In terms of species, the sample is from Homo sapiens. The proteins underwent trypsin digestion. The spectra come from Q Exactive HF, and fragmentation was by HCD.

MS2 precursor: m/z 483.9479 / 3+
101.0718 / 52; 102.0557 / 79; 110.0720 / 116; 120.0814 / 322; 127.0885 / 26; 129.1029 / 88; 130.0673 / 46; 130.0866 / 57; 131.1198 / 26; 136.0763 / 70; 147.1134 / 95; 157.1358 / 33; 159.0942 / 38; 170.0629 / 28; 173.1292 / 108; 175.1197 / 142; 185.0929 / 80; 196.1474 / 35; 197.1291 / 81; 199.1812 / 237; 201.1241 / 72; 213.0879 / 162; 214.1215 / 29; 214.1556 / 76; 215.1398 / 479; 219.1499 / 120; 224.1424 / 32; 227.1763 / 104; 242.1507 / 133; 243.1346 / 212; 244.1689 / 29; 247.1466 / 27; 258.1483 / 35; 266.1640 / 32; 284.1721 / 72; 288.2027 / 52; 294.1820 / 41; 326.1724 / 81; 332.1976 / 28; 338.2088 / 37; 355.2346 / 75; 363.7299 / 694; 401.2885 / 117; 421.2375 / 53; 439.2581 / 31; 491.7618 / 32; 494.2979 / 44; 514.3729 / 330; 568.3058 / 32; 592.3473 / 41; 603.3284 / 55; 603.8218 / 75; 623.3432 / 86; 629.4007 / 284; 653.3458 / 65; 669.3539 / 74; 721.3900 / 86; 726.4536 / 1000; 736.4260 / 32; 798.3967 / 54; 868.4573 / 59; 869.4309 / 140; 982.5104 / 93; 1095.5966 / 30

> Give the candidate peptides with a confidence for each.
ILQLLAETFHHK, very strong

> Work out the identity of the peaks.
101.0718 -> imm(Q); 102.0557 -> imm(E); 110.0720 -> imm(H); 120.0814 -> imm(F); 129.1029 -> y1-H2O; 130.0866 -> y1-NH3; 147.1134 -> y1; 199.1812 -> a2; 227.1763 -> b2; 266.1640 -> y2-H2O; 284.1721 -> y2; 326.1724 -> y5-H2O^2; 338.2088 -> b3-NH3; 355.2346 -> b3; 421.2375 -> y3; 491.7618 -> y8^2; 568.3058 -> y4; 603.3284 -> y10-H2O^2; 603.8218 -> y10-NH3^2; 669.3539 -> y5; 798.3967 -> y6; 869.4309 -> y7; 982.5104 -> y8; 1095.5966 -> y9

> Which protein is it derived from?
tRNA (34-2'-O)-methyltransferase regulator WDR6 (WDR6, Q9NNW5), residues 899 to 910.

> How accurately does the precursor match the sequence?
The calculated m/z comes out at 483.9453, for an error of +5.4 ppm.

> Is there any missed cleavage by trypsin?
None.

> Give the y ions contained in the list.
y1, y2, y3, y4, y5, y6, y7, y8 and y9.